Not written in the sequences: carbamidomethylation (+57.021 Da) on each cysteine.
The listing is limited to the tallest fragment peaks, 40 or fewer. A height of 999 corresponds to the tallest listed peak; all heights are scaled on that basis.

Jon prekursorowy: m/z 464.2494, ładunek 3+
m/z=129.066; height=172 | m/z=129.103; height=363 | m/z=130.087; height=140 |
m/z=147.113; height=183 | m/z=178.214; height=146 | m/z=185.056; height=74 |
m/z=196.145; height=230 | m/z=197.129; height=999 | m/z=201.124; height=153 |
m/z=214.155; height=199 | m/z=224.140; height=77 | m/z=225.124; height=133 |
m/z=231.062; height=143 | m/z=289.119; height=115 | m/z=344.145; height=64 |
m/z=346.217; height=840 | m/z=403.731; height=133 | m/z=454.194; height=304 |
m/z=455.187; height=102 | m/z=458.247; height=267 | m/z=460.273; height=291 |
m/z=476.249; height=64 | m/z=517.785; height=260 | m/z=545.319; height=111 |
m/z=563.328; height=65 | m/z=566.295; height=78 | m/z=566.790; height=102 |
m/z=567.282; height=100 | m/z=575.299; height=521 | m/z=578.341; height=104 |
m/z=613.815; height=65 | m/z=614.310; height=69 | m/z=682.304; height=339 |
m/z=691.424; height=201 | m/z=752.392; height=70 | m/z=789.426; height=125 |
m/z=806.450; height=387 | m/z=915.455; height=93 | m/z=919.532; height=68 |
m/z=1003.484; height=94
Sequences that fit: {"QIDDIDLRFQK": "99%"}
Chemical formula: C61H99N17O20 | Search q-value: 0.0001 | Precursor neutral mass: 1389.726 Da
Interpreted peaks: 129.103 = y1-H2O; 130.087 = y1-NH3; 147.113 = y1; 214.155 = a2; 224.140 = b2-H2O; 225.124 = b2-NH3; 231.062 = internal DD; 344.145 = internal IDD; 346.217 = y5++; 403.731 = y6++; 454.194 = b4-H2O; 458.247 = precursor-H2O+++; 460.273 = y7++; 476.249 = b8-H2O++; 517.785 = y8++; 545.319 = internal LRFQ; 566.295 = y9-H2O++; 566.790 = y9-NH3++; 567.282 = b5-H2O; 575.299 = y9++; 578.341 = y4; 613.815 = b10-H2O++; 614.310 = b10-NH3++; 682.304 = b6-H2O; 691.424 = y5; 789.426 = y6-NH3; 806.450 = y6; 919.532 = y7

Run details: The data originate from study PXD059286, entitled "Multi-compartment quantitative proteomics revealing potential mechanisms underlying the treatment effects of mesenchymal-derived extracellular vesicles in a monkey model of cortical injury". This sample is of Macaca mulatta origin. Sample conditions: material: depleted plasma; health: cortical injury of primary motor cortex; time: 14 days after injury (before second infusion). Digestion of the proteins employed trypsin. The peptide ions were fragmented by HCD; the mass spectrometer was Orbitrap Fusion Lumos.